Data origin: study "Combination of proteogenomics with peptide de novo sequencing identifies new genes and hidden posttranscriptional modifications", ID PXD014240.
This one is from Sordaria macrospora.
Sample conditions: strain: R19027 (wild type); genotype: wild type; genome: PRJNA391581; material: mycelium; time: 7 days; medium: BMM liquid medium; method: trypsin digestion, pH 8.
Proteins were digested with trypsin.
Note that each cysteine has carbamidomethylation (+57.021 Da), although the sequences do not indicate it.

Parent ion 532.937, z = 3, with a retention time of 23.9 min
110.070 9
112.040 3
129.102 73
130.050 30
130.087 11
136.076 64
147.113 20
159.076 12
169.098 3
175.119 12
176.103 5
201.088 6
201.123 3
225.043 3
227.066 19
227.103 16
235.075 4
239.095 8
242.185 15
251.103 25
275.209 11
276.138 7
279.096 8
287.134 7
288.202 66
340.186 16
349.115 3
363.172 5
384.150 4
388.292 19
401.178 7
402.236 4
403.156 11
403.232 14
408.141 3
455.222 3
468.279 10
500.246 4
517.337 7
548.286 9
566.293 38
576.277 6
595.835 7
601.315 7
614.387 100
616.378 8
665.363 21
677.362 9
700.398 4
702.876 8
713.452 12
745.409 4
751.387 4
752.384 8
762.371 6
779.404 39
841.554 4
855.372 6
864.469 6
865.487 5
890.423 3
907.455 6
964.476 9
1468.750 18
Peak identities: 147.11 [y1] | 275.21 [y2] | 388.29 [y3] | 517.34 [y4] | 614.39 [y5] | 713.45 [y6] | 841.55 [y7] | 130.05 [b1] | 408.14 [b3] | 129.10 [y1-H2O] | 130.09 [y1-NH3] | 227.07 [b2-H2O] | 340.19 [PEL internal] | 349.12 [NSM[Oxidation] internal] | 363.17 [SM[Oxidation]K internal] | 468.28 [PELK internal] | 136.08 [imm. Y]
Best candidate: [Acetyl]-SDYNSM[Oxidation]KVPELKK
Conf.: very high
Mods: acetylation on the N-terminus and oxidation on M6 | Elemental formula: C69H113N17O24S | Monoisotopic mass: 1595.7865 Da | Bonds covered: 9 of 12 | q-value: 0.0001 | Source protein: SAP domain-containing protein (SMACR_12594, A0A8S8ZLL0) | Taxon: Sordaria macrospora | Neutral mass: 1595.789 Da